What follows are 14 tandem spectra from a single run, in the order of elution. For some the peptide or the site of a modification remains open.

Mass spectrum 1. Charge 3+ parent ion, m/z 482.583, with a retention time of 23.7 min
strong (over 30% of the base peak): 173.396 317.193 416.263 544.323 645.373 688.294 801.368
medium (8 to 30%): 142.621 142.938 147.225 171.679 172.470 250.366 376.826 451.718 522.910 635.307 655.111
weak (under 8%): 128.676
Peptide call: ARN[Deamidated]DTEITQVAAR, probability 0.85
Peak assignments: 688.294 -> b6; 645.373 -> y6; 416.263 -> y4; 544.323 -> y5; 801.368 -> b7; 317.193 -> y3; 451.718 -> b8^2

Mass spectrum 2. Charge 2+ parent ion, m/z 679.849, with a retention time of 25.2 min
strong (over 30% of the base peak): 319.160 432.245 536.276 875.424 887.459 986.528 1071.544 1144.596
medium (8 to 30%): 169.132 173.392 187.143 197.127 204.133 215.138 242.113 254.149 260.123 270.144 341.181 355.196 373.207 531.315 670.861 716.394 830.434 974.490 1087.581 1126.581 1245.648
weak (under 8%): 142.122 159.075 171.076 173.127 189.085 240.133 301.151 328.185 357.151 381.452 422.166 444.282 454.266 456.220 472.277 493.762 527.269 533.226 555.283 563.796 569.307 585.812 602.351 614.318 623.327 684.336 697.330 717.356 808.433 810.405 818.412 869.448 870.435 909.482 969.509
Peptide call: STVPVGTNQ[Deamidated]AIDR, probability 0.55; else STVPVGTN[Deamidated]QAIDR, probability 0.40
The doubt is over which residue is modified.
Peak assignments, assuming the first: 1071.544 -> y10; 536.276 -> y10^2; 875.424 -> y8; 355.196 -> internal-PVGT; 974.490 -> y9; 270.144 -> b3-H2O; 254.149 -> internal-PVG; 717.356 -> y6; 527.269 -> y10-H2O^2; 189.085 -> b2; 585.812 -> y11^2; 171.076 -> b2-H2O; 818.412 -> y7

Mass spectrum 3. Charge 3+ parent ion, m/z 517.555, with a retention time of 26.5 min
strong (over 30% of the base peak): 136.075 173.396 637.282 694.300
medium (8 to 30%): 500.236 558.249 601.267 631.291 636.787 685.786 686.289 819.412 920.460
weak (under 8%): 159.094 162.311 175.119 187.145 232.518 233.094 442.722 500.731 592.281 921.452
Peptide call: not identified

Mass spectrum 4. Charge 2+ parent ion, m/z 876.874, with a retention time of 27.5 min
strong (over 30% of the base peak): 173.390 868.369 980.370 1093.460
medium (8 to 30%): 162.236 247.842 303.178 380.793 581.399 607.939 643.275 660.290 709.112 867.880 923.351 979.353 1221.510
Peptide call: STAGNTQLGGDDW[Dioxidation]DQR, probability 0.35
Peak assignments: 980.370 -> y8; 1093.460 -> y9; 868.369 -> precursor-NH3^2; 1221.510 -> y10; 660.290 -> b7; 923.351 -> y7; 643.275 -> b7-NH3; 867.880 -> precursor-H2O^2; 303.178 -> y2

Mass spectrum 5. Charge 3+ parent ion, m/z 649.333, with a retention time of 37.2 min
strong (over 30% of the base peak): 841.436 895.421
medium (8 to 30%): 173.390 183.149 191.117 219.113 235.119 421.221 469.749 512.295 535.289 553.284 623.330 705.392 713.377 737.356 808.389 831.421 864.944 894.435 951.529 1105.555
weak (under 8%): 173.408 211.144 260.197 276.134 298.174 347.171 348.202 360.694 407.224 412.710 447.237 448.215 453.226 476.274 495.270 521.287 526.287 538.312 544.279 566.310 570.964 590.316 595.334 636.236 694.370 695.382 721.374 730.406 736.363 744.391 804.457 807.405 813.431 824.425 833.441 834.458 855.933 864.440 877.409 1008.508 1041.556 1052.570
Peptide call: AFPHIFQPLSAM[Oxidation]NSQ[Deamidated]IK, probability 0.85; else AFPHIFQPLSAM[Oxidation]N[Deamidated]SQIK, probability 0.10
The doubt is over which residue is modified.
Peak assignments, assuming the first: 895.421 -> y8; 841.436 -> b7; 831.421 -> y8-CH4SO; 553.284 -> y10^2; 1105.555 -> y10; 623.330 -> internal-PHIFQ; 191.117 -> a2; 808.389 -> y7; 469.749 -> b8^2; 421.221 -> b7^2; 713.377 -> b6; 737.356 -> y6; 235.119 -> internal-PH; 183.149 -> internal-PL-CO; 864.944 -> y15^2+i; 219.113 -> b2; 1008.508 -> y9; 566.310 -> b5; 864.440 -> y15^2; 544.279 -> y10-H2O^2; 744.391 -> y7-CH4SO; 590.316 -> y5; 1041.556 -> y10-CH4SO; 526.287 -> b9^2; 348.202 -> internal-PHI; 877.409 -> y8-H2O; 807.405 -> y14-NH3^2; 476.274 -> y4; 453.226 -> b4; 495.270 -> internal-FPHI; 298.174 -> internal-PLS; 538.312 -> a5; 448.215 -> y8^2; 521.287 -> y10-CH4SO^2; 260.197 -> y2; 276.134 -> internal-FQ; 211.144 -> internal-PL; 855.933 -> y15-NH3^2; 412.710 -> b7-NH3^2

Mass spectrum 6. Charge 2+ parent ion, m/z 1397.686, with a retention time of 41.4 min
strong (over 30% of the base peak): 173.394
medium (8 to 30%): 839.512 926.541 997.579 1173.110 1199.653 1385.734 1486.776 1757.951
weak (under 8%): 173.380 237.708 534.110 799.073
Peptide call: SSSTSPSGSATSGTITWW[Oxidation]ASPIAQVGVR, probability 0.40
Peak assignments: 839.512 -> y8; 1486.776 -> y13; 926.541 -> y9; 1173.110 -> y23^2; 1199.653 -> y11; 1757.951 -> y16; 997.579 -> y10; 1385.734 -> y12

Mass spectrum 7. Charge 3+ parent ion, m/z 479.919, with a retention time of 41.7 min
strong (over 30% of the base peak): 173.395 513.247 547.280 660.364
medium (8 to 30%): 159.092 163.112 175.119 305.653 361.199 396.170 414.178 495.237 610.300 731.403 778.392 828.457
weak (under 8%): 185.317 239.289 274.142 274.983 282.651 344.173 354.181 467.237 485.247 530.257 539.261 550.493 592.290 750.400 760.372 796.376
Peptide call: EFHVPPALWWR, probability 0.99
Peak assignments: 547.280 -> y3; 660.364 -> y4; 513.247 -> b4; 778.392 -> b7; 361.199 -> y2; 414.178 -> b3; 495.237 -> b4-H2O; 731.403 -> y5; 610.300 -> b5; 159.092 -> imm W; 828.457 -> y6; 396.170 -> b3-H2O; 175.119 -> y1; 305.653 -> b5^2; 592.290 -> b5-H2O; 354.181 -> b6^2; 344.173 -> y2-NH3; 750.400 -> a7; 274.142 -> y3^2; 530.257 -> y3-NH3

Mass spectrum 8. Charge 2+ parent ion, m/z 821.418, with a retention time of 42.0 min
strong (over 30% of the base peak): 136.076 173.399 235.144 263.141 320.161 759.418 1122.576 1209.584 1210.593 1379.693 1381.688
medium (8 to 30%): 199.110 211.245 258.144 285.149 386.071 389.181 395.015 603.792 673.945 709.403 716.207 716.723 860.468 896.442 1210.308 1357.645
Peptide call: YVGLSN[Deamidated]FTGWQLQK, probability 0.85
Peak assignments: 1210.593 -> y10+i; 235.144 -> a2; 1209.584 -> y10; 136.076 -> imm Y; 320.161 -> b3; 1122.576 -> y9; 1379.693 -> y12; 263.141 -> b2; 759.418 -> y6; 860.468 -> y7; 258.144 -> y2-NH3

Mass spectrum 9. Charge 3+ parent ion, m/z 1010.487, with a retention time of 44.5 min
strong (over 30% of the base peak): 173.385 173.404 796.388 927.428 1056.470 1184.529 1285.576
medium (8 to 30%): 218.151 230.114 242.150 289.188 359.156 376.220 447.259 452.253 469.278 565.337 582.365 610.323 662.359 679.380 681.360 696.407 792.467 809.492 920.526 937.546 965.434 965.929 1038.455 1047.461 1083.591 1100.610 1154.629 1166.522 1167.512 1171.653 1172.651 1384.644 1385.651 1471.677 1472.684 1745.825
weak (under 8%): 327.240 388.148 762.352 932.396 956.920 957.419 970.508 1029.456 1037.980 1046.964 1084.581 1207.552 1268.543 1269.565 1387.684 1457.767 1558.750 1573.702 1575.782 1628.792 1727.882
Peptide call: GLALNLNLQYAN[Deamidated]GNTSVTQEMDAYASAAK, probability 0.75; else GLALNLNLQYANGN[Deamidated]TSVTQEMDAYASAAK, probability 0.15
The doubt is over which residue is modified.
Peak assignments, assuming the first: 1285.576 -> y12; 1056.470 -> y10; 927.428 -> y9; 1184.529 -> y11; 796.388 -> y8; 447.259 -> y5; 242.150 -> b3; 681.360 -> y7; 376.220 -> y4; 1472.684 -> y14+i; 1385.651 -> y26-H2O^2; 610.323 -> y6; 1384.644 -> y13; 792.467 -> b8-NH3; 1471.677 -> y14; 809.492 -> b8; 1100.610 -> b10; 582.365 -> b6; 679.380 -> b7-NH3; 1038.455 -> y10-H2O; 920.526 -> b9-NH3; 937.546 -> b9; 1083.591 -> b10-NH3; 452.253 -> b5-NH3; 1047.461 -> y20^2+i; 359.156 -> internal-TQE; 965.929 -> y19^2+i; 565.337 -> b6-NH3; 230.114 -> internal-TQ; 1171.653 -> b11; 469.278 -> b5; 218.151 -> y2; 696.407 -> b7; 1154.629 -> b11-NH3; 1166.522 -> y11-H2O; 289.188 -> y3; 965.434 -> y19^2; 957.419 -> y19-NH3^2+i; 1268.543 -> y12-NH3; 1046.964 -> y20^2; 388.148 -> internal-N[Deamidated]GNT; 1727.882 -> b17-NH3; 956.920 -> y19-NH3^2; 1628.792 -> b16-NH3

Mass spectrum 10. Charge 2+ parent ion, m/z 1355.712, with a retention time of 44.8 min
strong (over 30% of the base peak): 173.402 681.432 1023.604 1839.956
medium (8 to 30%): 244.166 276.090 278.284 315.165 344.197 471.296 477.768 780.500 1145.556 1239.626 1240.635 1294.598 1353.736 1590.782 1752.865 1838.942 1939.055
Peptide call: TLAGSPFVVSNANVNTN[Deamidated]GWVPINLPK, probability 0.80; else TLAGSPFVVSNANVN[Deamidated]TNGWVPINLPK, probability 0.05
Peak assignments, assuming the first: 681.432 -> y6; 1839.956 -> y17+i; 1023.604 -> y9; 1353.736 -> y12; 1838.942 -> y17; 780.500 -> y7; 344.197 -> internal-PFV; 1240.635 -> b13-H2O; 315.165 -> internal-VNT; 244.166 -> y2; 471.296 -> y4

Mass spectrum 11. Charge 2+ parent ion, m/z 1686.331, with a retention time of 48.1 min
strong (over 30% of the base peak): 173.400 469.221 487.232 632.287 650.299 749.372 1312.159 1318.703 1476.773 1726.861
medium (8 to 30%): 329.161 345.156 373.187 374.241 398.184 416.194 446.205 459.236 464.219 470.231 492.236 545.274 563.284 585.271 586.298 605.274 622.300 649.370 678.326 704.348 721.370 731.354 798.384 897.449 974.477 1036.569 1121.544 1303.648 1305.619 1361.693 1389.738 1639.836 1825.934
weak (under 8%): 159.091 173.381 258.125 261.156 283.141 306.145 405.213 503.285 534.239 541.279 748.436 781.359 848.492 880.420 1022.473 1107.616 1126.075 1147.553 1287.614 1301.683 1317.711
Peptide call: SAWAAYVPGAFPDNVVSYSAPNASTVVFQ[Deamidated]LNK, probability 0.60
Peak assignments: 1318.703 -> y12; 650.299 -> b6; 1312.159 -> y25^2; 749.372 -> b7; 487.232 -> b5; 1476.773 -> y14; 469.221 -> b5-H2O; 1726.861 -> y16; 632.287 -> b6-H2O; 1389.738 -> y13; 1825.934 -> y17; 622.300 -> a6; 416.194 -> b4; 1639.836 -> y15; 721.370 -> a7; 731.354 -> b7-H2O; 398.184 -> b4-H2O; 1121.544 -> b11; 974.477 -> b10; 373.187 -> internal-PGAF; 1361.693 -> y26^2; 585.271 -> internal-PGAFPD; 1303.648 -> y25-NH3^2; 1036.569 -> y9; 329.161 -> internal-AWA; 459.236 -> a5; 374.241 -> y3; 345.156 -> b3; 283.141 -> internal-APN; 503.285 -> y4; 1301.683 -> y12-NH3; 258.125 -> internal-AW; 306.145 -> internal-AAY; 1126.075 -> y21^2; 848.492 -> y7; 261.156 -> y2; 1107.616 -> y10; 405.213 -> internal-AAYV; 159.091 -> imm W

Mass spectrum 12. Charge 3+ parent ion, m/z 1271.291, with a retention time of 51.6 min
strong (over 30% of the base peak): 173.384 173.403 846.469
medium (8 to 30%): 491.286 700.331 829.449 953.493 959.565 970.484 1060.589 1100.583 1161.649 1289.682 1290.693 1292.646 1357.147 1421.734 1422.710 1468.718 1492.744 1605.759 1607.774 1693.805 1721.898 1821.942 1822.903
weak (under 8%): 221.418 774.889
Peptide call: SLSVNTNISAIEAYNNLNATN[Deamidated]NAMQ[Deamidated]TTINQLSSGLK, probability 0.20; else SLSVNTNISAIEAYNNLNATNN[Deamidated]AMQ[Deamidated]TTINQLSSGLK, probability 0.20; else SLSVNTNISAIEAYN[Deamidated]NLNATNNAMQ[Deamidated]TTINQLSSGLK, probability 0.15; else SLSVNTNISAIEAYNNLN[Deamidated]ATNNAMQ[Deamidated]TTINQLSSGLK, probability 0.10
The doubt is over which residue is modified.
Peak assignments, assuming the first: 846.469 -> y8; 1161.649 -> y11; 1060.589 -> y10; 491.286 -> y5; 1421.734 -> y13; 1492.744 -> y14; 1290.693 -> y12; 829.449 -> b8; 1605.759 -> y30^2; 970.484 -> b10-NH3; 1100.583 -> b11; 1822.903 -> y17; 959.565 -> y9

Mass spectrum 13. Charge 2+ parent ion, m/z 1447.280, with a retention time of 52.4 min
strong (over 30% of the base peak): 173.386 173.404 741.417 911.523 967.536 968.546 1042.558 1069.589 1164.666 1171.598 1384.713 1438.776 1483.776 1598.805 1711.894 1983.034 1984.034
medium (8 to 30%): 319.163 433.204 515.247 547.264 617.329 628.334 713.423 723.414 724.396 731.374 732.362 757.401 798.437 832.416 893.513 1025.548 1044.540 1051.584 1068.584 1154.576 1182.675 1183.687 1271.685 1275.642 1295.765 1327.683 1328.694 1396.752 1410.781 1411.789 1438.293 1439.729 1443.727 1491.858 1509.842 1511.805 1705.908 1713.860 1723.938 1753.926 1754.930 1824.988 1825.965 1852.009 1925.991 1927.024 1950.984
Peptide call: LGQ[Deamidated]SQLLGLGTILDVGGVQ[Deamidated]PLTNALNDGK, probability 0.50; else LGQSQ[Deamidated]LLGLGTILDVGGVQ[Deamidated]PLTNALNDGK, probability 0.45
The doubt is over which residue is modified.
Peak assignments, assuming the first: 1384.713 -> y14; 1042.558 -> y10; 1984.034 -> y20+i; 1711.894 -> y17; 1171.598 -> y11; 1598.805 -> y16; 1438.776 -> precursor-NH3^2; 1983.034 -> y20; 968.546 -> b10; 1164.666 -> b12-H2O; 911.523 -> b9; 1483.776 -> y15; 1069.589 -> b11; 741.417 -> b7; 1509.842 -> b15; 1051.584 -> b11-H2O; 798.437 -> b8; 1852.009 -> b19; 628.334 -> b6; 1411.789 -> b14+i; 832.416 -> y8; 1183.687 -> b12+i; 1410.781 -> b14; 1182.675 -> b12; 1328.694 -> y13+i; 1327.683 -> y13; 1824.988 -> y18; 433.204 -> y4; 893.513 -> b9-H2O; 515.247 -> b5; 1491.858 -> b15-H2O; 724.396 -> b7-NH3; 1154.576 -> y11-NH3; 617.329 -> y6; 731.374 -> y7; 1438.293 -> precursor-H2O^2; 723.414 -> b7-H2O; 1295.765 -> b13; 713.423 -> a7; 319.163 -> y3

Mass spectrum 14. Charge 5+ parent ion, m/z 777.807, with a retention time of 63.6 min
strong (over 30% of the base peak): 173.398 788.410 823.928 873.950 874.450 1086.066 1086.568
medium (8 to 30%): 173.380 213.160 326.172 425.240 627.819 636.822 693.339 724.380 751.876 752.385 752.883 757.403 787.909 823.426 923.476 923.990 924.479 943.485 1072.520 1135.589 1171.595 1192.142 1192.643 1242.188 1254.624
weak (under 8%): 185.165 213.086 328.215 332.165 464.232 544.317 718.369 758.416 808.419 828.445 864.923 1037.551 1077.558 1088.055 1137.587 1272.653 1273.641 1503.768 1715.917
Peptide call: TGIN[Deamidated]GLSIADEVTMVIVPDLVTAATRPDGTIDLAMWK, probability 0.80
Peak assignments: 1086.568 -> y20^2+i; 874.450 -> y16^2+i; 873.950 -> y16^2; 1086.066 -> y20^2; 823.928 -> y15^2+i; 788.410 -> y14^2+i; 787.909 -> y14^2; 724.380 -> y20^3; 823.426 -> y15^2; 1192.643 -> y22^2+i; 1072.520 -> b11; 1254.624 -> b13-H2O; 752.883 -> y13^2+i; 757.403 -> b8; 693.339 -> y12-NH3^2; 752.385 -> y13^2; 1135.589 -> y21^2; 425.240 -> internal-IVPD; 923.476 -> y17^2; 213.160 -> internal-VI; 1171.595 -> b12; 943.485 -> b10; 1192.142 -> y22^2; 326.172 -> internal-PDL; 1077.558 -> y20-NH3^2; 185.165 -> internal-VI-CO; 1037.551 -> y19^2; 464.232 -> y3; 828.445 -> b9; 1272.653 -> b13; 332.165 -> internal-VTM; 864.923 -> y16-H2O^2; 1503.768 -> y13; 213.086 -> internal-PD

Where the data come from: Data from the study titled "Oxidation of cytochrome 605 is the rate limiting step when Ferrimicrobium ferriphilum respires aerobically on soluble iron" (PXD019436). The sample under study is from Ferrimicrobium acidiphilum DSM 19497. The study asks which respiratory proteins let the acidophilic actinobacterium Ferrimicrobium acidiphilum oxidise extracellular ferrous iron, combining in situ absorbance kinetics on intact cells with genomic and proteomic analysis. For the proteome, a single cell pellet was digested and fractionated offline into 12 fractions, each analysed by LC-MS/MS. Sample conditions: run type: fraction series; strain: DSM 19497; material: cells; fraction: basic reverse phase fraction 03. Proteolysis: trypsin. These are HCD spectra acquired on Orbitrap Fusion.